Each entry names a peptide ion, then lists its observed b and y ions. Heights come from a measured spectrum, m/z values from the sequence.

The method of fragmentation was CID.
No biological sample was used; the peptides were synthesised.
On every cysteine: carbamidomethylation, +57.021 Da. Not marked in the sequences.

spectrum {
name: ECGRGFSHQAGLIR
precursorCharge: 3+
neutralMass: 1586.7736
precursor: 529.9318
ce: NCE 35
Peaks
1300.585; 0.1 (b_12)
1187.501; 0.1 (b_11)
1130.480; 0.2 (b_10)
1085.585; 0.3 (y_10)
1059.443; 0.1 (b_9)
1028.564; 0.1 (y_9)
931.384; 23.1 (b_8)
881.495; 2.2 (y_8)
794.463; 20.6 (y_7)
794.325; 20.6 (b_7)
729.873; 9.1 (y_13(2+))
707.338; 20.8 (b_13(2+))
707.293; 20.8 (b_6)
657.404; 100.0 (y_6)
650.796; 18.2 (b_12(2+))
649.857; 28.1 (y_12(2+))
621.347; 1.5 (y_11(2+))
594.254; 7.0 (b_11(2+))
565.743; 20.9 (b_10(2+))
560.225; 1.7 (b_5)
543.296; 9.6 (y_10(2+))
530.225; 4.1 (b_9(2+))
529.346; 10.2 (y_5)
503.203; 6.8 (b_4)
466.196; 66.9 (b_8(2+))
458.309; 71.8 (y_4)
441.251; 11.1 (y_8(2+))
401.287; 8.5 (y_3)
397.735; 27.1 (y_7(2+))
354.150; 2.1 (b_6(2+))
347.102; 0.6 (b_3)
329.206; 6.4 (y_6(2+))
290.081; 2.5 (b_2)
288.203; 12.5 (y_2)
280.616; 0.5 (b_5(2+))
265.176; 0.3 (y_5(2+))
252.105; 0.4 (b_4(2+))
201.147; 1.2 (y_3(2+))
175.119; 16.6 (y_1)
}

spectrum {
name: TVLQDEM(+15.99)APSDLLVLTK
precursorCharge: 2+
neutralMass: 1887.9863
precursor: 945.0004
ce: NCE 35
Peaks
1742.888; 4.2 (b_16)
1688.878; 1.2 (y_15)
1641.840; 10.7 (b_15)
1575.793; 3.5 (y_14)
1528.756; 25.0 (b_14)
1447.735; 23.7 (y_13)
1429.688; 11.9 (b_13)
1332.708; 9.4 (y_12)
1316.604; 3.5 (b_12)
1203.665; 30.6 (y_11)
1203.520; 30.6 (b_11)
1056.630; 32.4 (y_10)
1001.461; 0.6 (b_9)
985.593; 86.3 (y_9)
904.408; 37.4 (b_8)
894.477; 1.2 (y_16(2+))
888.540; 8.7 (y_8)
844.942; 100.0 (y_15(2+))
833.371; 13.0 (b_7)
801.508; 2.5 (y_7)
788.400; 41.2 (y_14(2+))
686.481; 11.3 (y_6)
686.336; 11.3 (b_6)
602.336; 1.7 (y_11(2+))
573.397; 7.7 (y_5)
557.293; 4.8 (b_5)
460.313; 7.9 (y_4)
444.774; 0.6 (y_8(2+))
442.266; 1.0 (b_4)
361.245; 25.5 (y_3)
314.207; 1.4 (b_3)
}

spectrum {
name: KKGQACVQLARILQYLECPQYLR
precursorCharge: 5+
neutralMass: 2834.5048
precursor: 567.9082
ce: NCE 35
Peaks
1261.654; 0.1 (y_20(2+))
1197.625; 0.1 (y_19(2+))
1162.106; 0.1 (y_18(2+))
1129.101; 0.1 (b_19(2+))
1084.593; 0.1 (b_10)
1082.091; 0.3 (y_17(2+))
1080.574; 0.6 (b_18(2+))
1078.535; 0.1 (y_8)
1032.557; 0.2 (y_16(2+))
1013.556; 0.1 (b_9)
1000.559; 12.7 (b_17(2+))
968.527; 0.6 (y_15(2+))
965.451; 6.3 (y_7)
936.038; 10.8 (b_16(2+))
911.985; 0.1 (y_14(2+))
900.472; 0.3 (b_8)
879.496; 23.1 (b_15(2+))
876.467; 0.4 (y_13(2+))
860.446; 0.5 (y_21(3+))
850.110; 3.2 (b_21(3+))
841.438; 0.3 (y_20(3+))
836.408; 10.7 (y_6)
798.752; 5.8 (y_19(3+))
798.416; 19.6 (y_12(2+))
797.964; 19.6 (b_14(2+))
795.756; 16.4 (b_20(3+))
775.073; 1.4 (y_18(3+))
772.413; 0.7 (b_7)
733.935; 5.8 (b_13(2+))
720.719; 35.7 (b_18(3+))
688.707; 4.1 (y_16(3+))
685.332; 2.9 (y_10(2+))
677.393; 31.7 (b_12(2+))
676.378; 67.9 (y_5)
673.345; 42.4 (b_6)
646.021; 9.5 (y_15(3+))
624.361; 54.2 (b_16(3+))
621.303; 1.5 (y_9(2+))
620.851; 2.0 (b_11(2+))
608.326; 2.5 (y_14(3+))
586.666; 100.0 (b_15(3+))
584.647; 0.9 (y_13(3+))
579.325; 9.1 (y_4)
542.800; 3.1 (b_10(2+))
539.771; 9.5 (y_8(2+))
532.312; 48.4 (b_14(3+))
513.314; 4.5 (b_5)
507.282; 3.9 (b_9(2+))
489.626; 2.9 (b_13(3+))
483.229; 5.5 (y_7(2+))
451.931; 11.0 (b_12(3+))
451.266; 34.0 (y_3)
442.277; 1.2 (b_4)
418.708; 14.0 (y_6(2+))
414.236; 1.5 (b_11(3+))
362.203; 0.1 (b_10(3+))
338.692; 46.2 (y_5(2+))
338.524; 46.2 (b_9(3+))
337.176; 0.4 (b_6(2+))
314.219; 0.2 (b_3)
290.166; 5.8 (y_4(2+))
288.203; 7.4 (y_2)
258.143; 0.4 (b_7(3+))
257.197; 0.5 (b_2)
257.161; 0.5 (b_5(2+))
226.137; 7.6 (y_3(2+))
225.120; 0.2 (b_6(3+))
175.119; 2.5 (y_1)
171.776; 0.1 (b_5(3+))
}

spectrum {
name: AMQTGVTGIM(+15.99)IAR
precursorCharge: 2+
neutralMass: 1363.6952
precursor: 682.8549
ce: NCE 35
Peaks
1190.591; 10.9 (b_12)
1162.625; 2.9 (y_11)
1119.554; 8.7 (b_11)
1034.566; 31.8 (y_10)
1006.470; 5.0 (b_10)
933.519; 30.5 (y_9)
876.497; 22.0 (y_8)
859.434; 16.9 (b_9)
777.429; 100.0 (y_7)
746.350; 4.9 (b_8)
689.329; 2.5 (b_7)
676.381; 42.6 (y_6)
647.336; 2.9 (y_12(2+))
619.360; 12.0 (y_5)
588.281; 36.1 (b_6)
581.816; 31.8 (y_11(2+))
517.787; 0.9 (y_10(2+))
506.276; 27.5 (y_4)
489.213; 8.1 (b_5)
467.263; 0.6 (y_9(2+))
438.752; 0.6 (y_8(2+))
432.191; 10.0 (b_4)
389.218; 0.9 (y_7(2+))
359.240; 5.8 (y_3)
331.143; 4.8 (b_3)
246.156; 5.1 (y_2)
203.085; 0.9 (b_2)
}

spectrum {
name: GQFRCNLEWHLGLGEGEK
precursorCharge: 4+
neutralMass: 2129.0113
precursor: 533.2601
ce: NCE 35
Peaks
1191.536; 0.1 (b_9)
1125.569; 0.1 (y_10)
1005.457; 0.1 (b_8)
939.489; 0.2 (y_9)
927.939; 0.1 (b_16(2+))
899.439; 0.1 (y_15(2+))
899.428; 0.1 (b_15(2+))
876.414; 0.2 (b_7)
834.907; 0.1 (b_14(2+))
821.388; 0.8 (y_14(2+))
806.396; 0.4 (b_13(2+))
802.430; 0.8 (y_8)
763.330; 0.6 (b_6)
749.854; 0.3 (b_12(2+))
741.373; 1.6 (y_13(2+))
721.343; 0.1 (b_11(2+))
691.671; 0.7 (y_17(3+))
689.346; 2.5 (y_7)
684.351; 6.3 (y_12(2+))
664.801; 1.2 (b_10(2+))
649.287; 100.0 (b_5)
632.325; 1.0 (y_6)
627.809; 11.5 (y_11(2+))
618.962; 2.6 (b_16(3+))
599.962; 5.1 (y_15(3+))
599.955; 5.1 (b_15(3+))
596.272; 0.1 (b_9(2+))
547.928; 0.4 (y_14(3+))
519.241; 2.9 (y_5)
503.232; 1.9 (b_8(2+))
500.238; 0.8 (b_12(3+))
494.584; 4.0 (y_13(3+))
489.257; 1.0 (b_4)
481.231; 1.1 (b_11(3+))
470.248; 1.4 (y_9(2+))
462.219; 0.4 (y_4)
456.570; 1.4 (y_12(3+))
443.537; 0.5 (b_10(3+))
438.711; 4.6 (b_7(2+))
401.719; 0.7 (y_8(2+))
382.169; 1.0 (b_6(2+))
345.177; 0.1 (y_7(2+))
333.177; 1.4 (y_3)
333.156; 1.4 (b_3)
325.147; 0.4 (b_5(2+))
316.666; 0.5 (y_6(2+))
276.155; 0.1 (y_2)
260.124; 0.3 (y_5(2+))
245.132; 0.3 (b_4(2+))
231.613; 0.1 (y_4(2+))
186.087; 3.2 (b_2)
167.092; 0.1 (y_3(2+))
}

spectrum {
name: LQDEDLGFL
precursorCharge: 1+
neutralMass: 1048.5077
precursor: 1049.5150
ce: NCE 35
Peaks
936.431; 1.3 (y_8)
918.420; 100.0 (b_8)
808.372; 5.0 (y_7)
771.352; 17.7 (b_7)
714.330; 16.0 (b_6)
693.345; 1.3 (y_6)
601.246; 7.8 (b_5)
564.303; 1.0 (y_5)
486.219; 1.6 (b_4)
449.276; 0.7 (y_4)
357.177; 0.6 (b_3)
}

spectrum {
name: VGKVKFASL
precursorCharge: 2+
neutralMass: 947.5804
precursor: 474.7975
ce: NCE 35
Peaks
849.519; 12.3 (y_8)
817.493; 18.3 (b_8)
792.498; 7.9 (y_7)
730.461; 34.0 (b_7)
664.403; 69.0 (y_6)
659.424; 8.0 (b_6)
565.334; 44.5 (y_5)
512.355; 7.9 (b_5)
437.239; 9.6 (y_4)
425.263; 100.0 (y_8(2+))
409.250; 47.8 (b_8(2+))
396.753; 77.4 (y_7(2+))
384.261; 39.3 (b_4)
365.734; 10.5 (b_7(2+))
332.705; 1.2 (y_6(2+))
330.216; 1.0 (b_6(2+))
290.171; 2.5 (y_3)
285.192; 15.1 (b_3)
283.171; 0.2 (y_5(2+))
219.134; 30.2 (y_2)
157.097; 3.4 (b_2)
}

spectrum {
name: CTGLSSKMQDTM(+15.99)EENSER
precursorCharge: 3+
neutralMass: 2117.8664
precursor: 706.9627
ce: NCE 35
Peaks
1513.626; 0.3 (y_12)
1485.602; 0.1 (b_13)
1385.531; 1.0 (y_11)
1356.559; 0.4 (b_12)
1254.490; 1.0 (y_10)
1209.524; 1.3 (b_11)
1126.432; 5.0 (y_9)
1108.476; 3.3 (b_10)
1011.405; 6.9 (y_8)
993.449; 2.9 (b_9)
979.925; 7.6 (y_17(2+))
972.885; 2.0 (b_17(2+))
929.401; 100.0 (y_16(2+))
910.357; 7.2 (y_7)
908.363; 1.3 (b_16(2+))
900.891; 16.8 (y_15(2+))
865.391; 3.5 (b_8)
864.847; 1.7 (b_15(2+))
844.349; 85.2 (y_14(2+))
807.826; 2.2 (b_14(2+))
800.833; 20.6 (y_13(2+))
763.322; 14.7 (y_6)
757.317; 6.9 (y_12(2+))
743.305; 2.9 (b_13(2+))
734.350; 3.0 (b_7)
693.269; 3.2 (y_11(2+))
678.783; 3.1 (b_12(2+))
634.279; 8.9 (y_5)
627.749; 1.4 (y_10(2+))
606.255; 2.3 (b_6)
605.266; 4.5 (b_11(2+))
563.719; 1.5 (y_9(2+))
554.742; 5.5 (b_10(2+))
519.223; 2.4 (b_5)
506.206; 7.0 (y_8(2+))
505.237; 8.5 (y_4)
497.228; 3.1 (b_9(2+))
455.682; 5.1 (y_7(2+))
433.199; 1.9 (b_8(2+))
432.191; 7.6 (b_4)
391.194; 3.1 (y_3)
382.164; 0.6 (y_6(2+))
319.107; 8.9 (b_3)
317.643; 0.3 (y_5(2+))
304.162; 1.4 (y_2)
262.086; 7.4 (b_2)
253.122; 0.1 (y_4(2+))
}

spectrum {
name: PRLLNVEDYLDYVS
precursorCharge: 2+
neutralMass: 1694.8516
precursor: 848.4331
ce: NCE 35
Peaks
1598.806; 0.1 (y_13)
1590.816; 0.2 (b_13)
1491.748; 11.1 (b_12)
1442.705; 0.4 (y_12)
1329.621; 15.1 (y_11)
1328.684; 26.0 (b_11)
1216.537; 1.8 (y_10)
1213.658; 21.2 (b_10)
1102.494; 1.3 (y_9)
1100.573; 14.9 (b_9)
1003.425; 1.3 (y_8)
937.510; 24.9 (b_8)
874.383; 0.7 (y_7)
822.483; 11.9 (b_7)
795.912; 32.7 (b_13(2+))
759.356; 4.9 (y_6)
746.378; 100.0 (b_12(2+))
693.441; 12.5 (b_6)
664.846; 76.0 (b_11(2+))
607.332; 2.6 (b_10(2+))
596.293; 1.8 (y_5)
594.372; 10.2 (b_5)
550.790; 3.3 (b_9(2+))
483.209; 1.1 (y_4)
480.329; 4.6 (b_4)
469.259; 1.4 (b_8(2+))
368.182; 2.3 (y_3)
367.245; 2.2 (b_3)
254.161; 1.2 (b_2)
}

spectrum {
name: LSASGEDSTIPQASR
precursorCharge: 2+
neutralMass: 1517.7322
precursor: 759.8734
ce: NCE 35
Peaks
1405.655; 0.1 (y_14)
1344.628; 0.8 (b_14)
1318.623; 0.3 (y_13)
1257.596; 1.2 (b_13)
1247.586; 2.0 (y_12)
1186.559; 1.2 (b_12)
1160.554; 3.5 (y_11)
1103.533; 2.2 (y_10)
1058.500; 0.3 (b_11)
974.490; 7.8 (y_9)
961.447; 19.6 (b_10)
859.463; 6.1 (y_8)
848.363; 3.4 (b_9)
772.431; 4.8 (y_7)
747.316; 0.8 (b_8)
703.331; 1.2 (y_14(2+))
671.383; 7.9 (y_6)
660.284; 7.1 (b_7)
659.815; 7.1 (y_13(2+))
624.297; 1.9 (y_12(2+))
558.299; 100.0 (y_5)
552.270; 0.1 (y_10(2+))
545.257; 1.2 (b_6)
487.749; 0.1 (y_9(2+))
461.247; 1.0 (y_4)
430.235; 0.2 (y_8(2+))
416.214; 0.4 (b_5)
359.193; 0.5 (b_4)
333.188; 2.0 (y_3)
272.160; 0.1 (b_3)
262.151; 1.3 (y_2)
}

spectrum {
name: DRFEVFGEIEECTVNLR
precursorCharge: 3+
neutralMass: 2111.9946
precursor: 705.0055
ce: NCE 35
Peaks
1511.647; 0.8 (b_12)
1351.616; 1.4 (b_11)
1262.604; 7.8 (y_10)
1222.574; 6.9 (b_10)
1133.562; 4.3 (y_9)
1093.531; 17.1 (b_9)
1020.478; 29.9 (y_8)
999.491; 10.0 (y_16(2+))
980.447; 36.1 (b_8)
969.949; 66.8 (b_16(2+))
921.441; 11.9 (y_15(2+))
913.407; 59.7 (b_15(2+))
891.435; 40.9 (y_7)
856.385; 74.4 (b_14(2+))
847.906; 56.0 (y_14(2+))
806.851; 40.6 (b_13(2+))
794.383; 24.9 (b_6)
783.385; 11.3 (y_13(2+))
762.393; 35.0 (y_6)
756.327; 27.2 (b_12(2+))
733.851; 24.1 (y_12(2+))
676.312; 100.0 (b_11(2+))
660.317; 33.3 (y_11(2+))
647.315; 39.1 (b_5)
611.791; 46.6 (b_10(2+))
602.362; 40.5 (y_5)
567.285; 19.1 (y_9(2+))
548.246; 7.0 (b_4)
547.269; 32.8 (b_9(2+))
510.743; 6.4 (y_8(2+))
501.314; 35.5 (y_4)
490.727; 11.1 (b_8(2+))
446.221; 10.0 (y_7(2+))
419.204; 3.3 (b_3)
402.246; 65.1 (y_3)
381.700; 7.5 (y_6(2+))
324.161; 5.0 (b_5(2+))
288.203; 13.6 (y_2)
272.135; 3.9 (b_2)
251.161; 2.1 (y_4(2+))
201.627; 1.2 (y_3(2+))
}

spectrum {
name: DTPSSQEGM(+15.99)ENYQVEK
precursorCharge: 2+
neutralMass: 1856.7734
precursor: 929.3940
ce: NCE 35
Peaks
1711.675; 15.1 (b_15)
1641.706; 3.6 (y_14)
1582.633; 25.8 (b_14)
1544.653; 5.0 (y_13)
1483.564; 22.5 (b_13)
1457.621; 18.9 (y_12)
1370.589; 20.5 (y_11)
1355.506; 21.0 (b_12)
1242.531; 66.6 (y_10)
1192.442; 14.6 (b_11)
1113.488; 100.0 (y_9)
1078.399; 13.9 (b_10)
1056.467; 13.4 (y_8)
949.357; 8.7 (b_9)
909.431; 25.4 (y_7)
871.881; 36.7 (y_15(2+))
802.321; 4.7 (b_8)
780.389; 31.7 (y_6)
772.830; 3.6 (y_13(2+))
745.300; 28.5 (b_7)
729.314; 28.3 (y_12(2+))
685.798; 3.7 (y_11(2+))
666.346; 25.0 (y_5)
621.769; 0.5 (y_10(2+))
616.257; 8.1 (b_6)
557.248; 0.7 (y_9(2+))
503.282; 23.2 (y_4)
488.199; 1.8 (b_5)
401.167; 4.4 (b_4)
375.224; 22.5 (y_3)
314.135; 0.5 (b_3)
276.155; 7.6 (y_2)
}